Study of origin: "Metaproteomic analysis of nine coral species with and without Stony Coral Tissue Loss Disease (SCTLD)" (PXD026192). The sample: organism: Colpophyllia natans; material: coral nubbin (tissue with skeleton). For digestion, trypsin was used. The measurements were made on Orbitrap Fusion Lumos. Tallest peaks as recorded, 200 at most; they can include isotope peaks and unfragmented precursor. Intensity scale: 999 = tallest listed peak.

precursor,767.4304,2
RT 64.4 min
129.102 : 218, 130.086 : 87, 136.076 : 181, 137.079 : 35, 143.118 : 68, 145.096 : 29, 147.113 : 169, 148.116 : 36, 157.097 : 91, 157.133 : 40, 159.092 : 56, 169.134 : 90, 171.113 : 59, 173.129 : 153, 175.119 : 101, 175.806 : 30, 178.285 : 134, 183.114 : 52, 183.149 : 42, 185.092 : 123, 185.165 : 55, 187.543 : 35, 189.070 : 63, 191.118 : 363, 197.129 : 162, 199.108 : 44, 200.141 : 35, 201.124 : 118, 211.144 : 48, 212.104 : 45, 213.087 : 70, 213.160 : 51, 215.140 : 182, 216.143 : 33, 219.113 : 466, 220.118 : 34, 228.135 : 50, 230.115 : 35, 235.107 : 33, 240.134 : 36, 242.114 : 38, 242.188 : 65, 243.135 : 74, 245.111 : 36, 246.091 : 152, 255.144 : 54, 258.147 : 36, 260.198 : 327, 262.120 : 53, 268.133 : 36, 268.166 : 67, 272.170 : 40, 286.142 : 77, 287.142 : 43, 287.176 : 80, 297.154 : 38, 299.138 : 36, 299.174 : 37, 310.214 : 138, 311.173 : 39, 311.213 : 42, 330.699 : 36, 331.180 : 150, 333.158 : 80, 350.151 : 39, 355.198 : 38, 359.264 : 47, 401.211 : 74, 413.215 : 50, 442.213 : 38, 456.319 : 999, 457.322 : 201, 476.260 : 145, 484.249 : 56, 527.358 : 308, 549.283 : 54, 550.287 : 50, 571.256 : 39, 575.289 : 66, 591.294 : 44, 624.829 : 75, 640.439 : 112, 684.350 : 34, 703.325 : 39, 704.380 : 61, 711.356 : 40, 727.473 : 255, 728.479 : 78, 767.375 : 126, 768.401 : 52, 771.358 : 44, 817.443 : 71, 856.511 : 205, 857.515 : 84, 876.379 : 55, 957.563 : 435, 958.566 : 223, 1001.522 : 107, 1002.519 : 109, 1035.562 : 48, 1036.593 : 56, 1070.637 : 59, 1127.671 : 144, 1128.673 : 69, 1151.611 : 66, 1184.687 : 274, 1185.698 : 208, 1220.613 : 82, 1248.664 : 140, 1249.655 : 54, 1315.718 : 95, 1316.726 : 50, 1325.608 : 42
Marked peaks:
* 147.113 = y1 +K
* 260.198 = y2 +L
* 359.264 = y3 +V
* 456.319 = y4 +P
* 527.358 = y5 +A
* 640.439 = y6 +L
* 727.473 = y7 +S
* 856.511 = y8 +E
* 957.563 = y9 +T
* 1070.637 = y10 +L
* 1127.671 = y11 +G
* 1184.687 = y12 +G
* 1315.718 = y13 +M
* 219.113 = b2 +FA
* 350.151 = b3 +M
* 129.102 = y1-H2O
* 130.086 = y1-NH3
* 242.188 = y2-H2O
* 191.118 = a2
* 143.118 = GL-CO internal
* 169.134 = PV-CO internal
* 171.113 = GL internal
* 173.129 = SL-CO internal
* 183.114 = SL-H2O internal
* 185.165 = VL-CO internal
* 189.070 = MG internal
* 197.129 = PV internal
* 201.124 = SL internal
* 213.160 = VL internal
* 215.140 = LT internal
* 228.135 = GGL internal
* 246.091 = MGG internal
* 268.166 = APV internal
* 310.214 = PVL internal
* 148.116 = y1 M+1
* 216.143 = LT internal M+1
* 220.118 = b2 M+1
* 457.322 = y4 M+1
* 728.479 = y7 M+1
* 857.515 = y8 M+1
* 958.566 = y9 M+1
* 1128.673 = y11 M+1
* 1185.698 = y12 M+1
* 1316.726 = y13 M+1
Sequence: FAMGGLTESLAPVLK, 90%
Precursor mass error: +12.4 ppm; Intensity explained: 63%; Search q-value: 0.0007; Precursor neutral mass: 1532.846 Da; Stretches of unproven order: F1-A2